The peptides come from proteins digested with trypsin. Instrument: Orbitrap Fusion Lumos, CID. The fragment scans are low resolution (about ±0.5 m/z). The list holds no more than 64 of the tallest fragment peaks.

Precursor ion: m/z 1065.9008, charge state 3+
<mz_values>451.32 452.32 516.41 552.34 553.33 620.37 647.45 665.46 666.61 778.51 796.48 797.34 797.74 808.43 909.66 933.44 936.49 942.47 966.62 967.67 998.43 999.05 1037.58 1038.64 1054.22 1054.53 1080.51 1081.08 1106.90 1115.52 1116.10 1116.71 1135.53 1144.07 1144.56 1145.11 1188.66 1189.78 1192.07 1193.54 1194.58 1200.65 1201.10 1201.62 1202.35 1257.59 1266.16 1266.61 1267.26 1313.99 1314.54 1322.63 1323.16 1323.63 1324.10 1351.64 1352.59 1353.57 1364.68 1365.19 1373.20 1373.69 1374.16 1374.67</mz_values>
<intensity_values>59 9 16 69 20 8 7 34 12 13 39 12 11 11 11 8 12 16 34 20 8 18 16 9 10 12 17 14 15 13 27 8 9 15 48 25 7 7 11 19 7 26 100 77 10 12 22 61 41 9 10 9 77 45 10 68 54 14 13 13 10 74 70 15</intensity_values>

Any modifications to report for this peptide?
Yes, specifically a TMTpro tag on the N-terminus and a TMTpro tag on K24.

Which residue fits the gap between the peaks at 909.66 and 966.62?
Gap 56.96: glycine (G), residue mass 57.02.

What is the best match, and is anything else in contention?
[TMTpro]-TVDGMQQEGTPYTGILYAGIMLTK[TMTpro] [0.99]

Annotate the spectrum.
1201.10 b20++, 1323.16 b22++, 1373.69 b23++, 552.34 y2, 1351.64 b10, 1266.61 b21++, 451.32 y1, 1352.59 b10 13C, 1144.56 b19++, 1323.63 a10, 796.48 y4, 966.62 y6, 665.46 y3, 1200.65 y8, 967.67 y6 13C, 553.33 y2 13C, 1193.54 b8, 1080.51 b17++, 1037.58 y7, 1115.52 b18++, 778.51 y4-H2O, 666.61 y3 13C, 797.34 y4 13C, 936.49 b6, 808.43 b5, 909.66 y5, 452.32 y1 13C, 1038.64 y7 13C, 620.37 b3, 998.43 b16++, 647.45 y3-H2O